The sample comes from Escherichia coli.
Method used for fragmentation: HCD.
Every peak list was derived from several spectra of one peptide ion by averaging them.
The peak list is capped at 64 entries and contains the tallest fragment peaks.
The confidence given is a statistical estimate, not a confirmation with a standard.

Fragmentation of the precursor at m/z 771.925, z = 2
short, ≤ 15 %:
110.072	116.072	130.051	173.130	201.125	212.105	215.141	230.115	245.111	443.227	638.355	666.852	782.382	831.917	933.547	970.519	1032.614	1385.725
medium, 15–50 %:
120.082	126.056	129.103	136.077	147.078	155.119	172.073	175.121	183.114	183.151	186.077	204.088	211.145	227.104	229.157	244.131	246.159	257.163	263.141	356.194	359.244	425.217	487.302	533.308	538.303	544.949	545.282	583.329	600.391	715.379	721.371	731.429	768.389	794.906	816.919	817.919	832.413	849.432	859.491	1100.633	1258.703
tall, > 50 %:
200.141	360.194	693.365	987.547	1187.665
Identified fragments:
172.073	b2
175.121	y1
246.159	y2
257.163	a3
356.194	b4
359.244	y3
425.217	b5-H2O
443.227	b5
487.302	y4
538.303	b6-H2O
600.391	y5
731.429	y6
859.491	y7
970.519	y8-NH3
987.547	y8
1100.633	y9
1187.665	y10
1258.703	y11
Top hit: [Carbamyl]-GALASIQQMIQLAR - 99%
Modified residues: carbamylation on the N-terminus
Formula: C65H115N21O20S
Calculated monoisotopic mass: 1541.8348 Da
Share of listed intensity explained: 35%
Cleavages seen: 12 of 13
Residues the ladder does not order: G1-A2